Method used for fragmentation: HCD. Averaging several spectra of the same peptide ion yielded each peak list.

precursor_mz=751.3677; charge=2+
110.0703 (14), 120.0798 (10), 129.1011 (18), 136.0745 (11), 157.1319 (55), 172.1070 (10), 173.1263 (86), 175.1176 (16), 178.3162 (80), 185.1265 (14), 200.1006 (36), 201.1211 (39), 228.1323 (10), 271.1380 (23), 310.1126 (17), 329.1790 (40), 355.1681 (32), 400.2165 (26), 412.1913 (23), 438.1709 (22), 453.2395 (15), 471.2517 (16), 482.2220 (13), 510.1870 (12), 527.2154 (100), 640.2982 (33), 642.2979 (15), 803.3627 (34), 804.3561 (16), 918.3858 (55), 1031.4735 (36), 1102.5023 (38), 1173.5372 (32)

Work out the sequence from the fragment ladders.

In neutral form, the 2+ precursor at m/z 751.3677 has a mass of 1500.721 Da.

Stepping through the y ions from the C-terminus, beginning from water plus a proton (19.018):
y(n) 355.1681: +336.1503 = a gap (residues unknown)
y(n) 412.1913: +57.0232 = G
y(n) 527.2154: +115.0241 = perhaps D
y(n) 640.2982: +113.0828 = L/I
y(n) 803.3627: +163.0645 = Y
y(n) 918.3858: +115.0231 = D
y(n) 1031.4735: +113.0877 = L/I
y(n) 1102.5023: +71.0288 = A
y(n) 1173.5372: +71.0349 = A
Delta mass, final y ion to intact peptide (MH+): 328.19 = a gap (residues unknown)

b series, N-terminal residue first, counted from a proton (1.007):
b2 201.1211: +200.1138 = a gap (could be L/I + S, or T + V, in either order)
b3 329.1790: +128.0579 = Q
b4 400.2165: +71.0375 = A
b5 471.2517: +71.0352 = A

From these steps alone: <200.1138>QAALDYL<115.0241>G<336.1503>. Each L may be isoleucine.

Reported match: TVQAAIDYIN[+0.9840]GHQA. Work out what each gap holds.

Gap 200.1138 -> TV (200.116)
Gap 115.0241 -> N[+0.9840] (115.027)
Gap 336.1503 -> HQA (336.155)
Its calculated mass is 1500.721 Da, and the precursor gives 1500.721.

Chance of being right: 0.99
Peak annotations: 355.1681 y3 | 412.1913 y4 | 527.2154 y5 | 640.2982 y6 | 803.3627 y7 | 918.3858 y8 | 1031.4735 y9 | 1102.5023 y10 | 1173.5372 y11 | 201.1211 b2 | 329.1790 b3 | 400.2165 b4 | 471.2517 b5 | 200.1006 y2-H2O | 510.1870 y5-NH3 | 642.2979 y12-H2O²⁺ | 453.2395 b5-H2O | 173.1263 a2 | 157.1319 int AI-CO | 185.1265 int AI | 228.1323 int VQ | 271.1380 int QAA | 310.1126 int N[+0.9840]GH | 438.1709 int N[+0.9840]GHQ | 110.0703 Imm-H | 136.0745 Imm-Y | 804.3561 y7 iso1